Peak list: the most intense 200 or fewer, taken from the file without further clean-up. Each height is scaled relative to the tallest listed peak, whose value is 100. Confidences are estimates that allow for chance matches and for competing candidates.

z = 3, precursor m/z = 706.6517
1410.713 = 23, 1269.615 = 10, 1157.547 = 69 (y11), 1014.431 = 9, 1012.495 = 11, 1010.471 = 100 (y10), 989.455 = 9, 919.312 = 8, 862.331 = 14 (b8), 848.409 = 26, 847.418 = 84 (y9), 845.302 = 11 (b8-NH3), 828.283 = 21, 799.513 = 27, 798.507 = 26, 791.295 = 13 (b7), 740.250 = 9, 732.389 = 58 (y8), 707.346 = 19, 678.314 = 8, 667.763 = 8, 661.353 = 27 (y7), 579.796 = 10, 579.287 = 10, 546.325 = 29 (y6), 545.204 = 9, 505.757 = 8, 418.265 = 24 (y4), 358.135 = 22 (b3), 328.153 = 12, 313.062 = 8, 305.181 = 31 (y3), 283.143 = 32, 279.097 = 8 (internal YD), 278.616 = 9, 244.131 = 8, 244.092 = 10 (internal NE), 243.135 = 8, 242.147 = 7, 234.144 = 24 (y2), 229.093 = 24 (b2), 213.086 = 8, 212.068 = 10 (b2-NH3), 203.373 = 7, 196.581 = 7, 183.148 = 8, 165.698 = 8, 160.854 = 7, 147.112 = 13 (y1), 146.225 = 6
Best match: NNEFNGDAVFYDADGAIASK
P(correct): 0.99
Elemental formula: C92H132N24O34
Theoretical neutral mass: 2116.9338 Da
Error: -0.2 ppm
Matched intensity: 60%
Cleavages seen: 14 of 19
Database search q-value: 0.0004
Protein's organism: Flavobacterium johnsoniae
Observed mass: 2116.933 Da
Order not fixed by the main ion series: F4-D7, G15-A16

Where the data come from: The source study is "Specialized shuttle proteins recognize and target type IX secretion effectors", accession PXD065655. The sample material stems from Flavobacterium johnsoniae. Experimental condition: strain: CJ1827 (streptomycin-resistant derivative of ATCC 17061); material: cell lysate; medium: Casitone Yeast Extract (CYE); extract: anti-GFP co-immunoprecipitation after DSSO cross-linking. Proteolysis: trypsin. Measurements were performed with Q Exactive Plus as the instrument. Where isotope peaks gave a fragment's charge, it was converted to its singly charged m/z.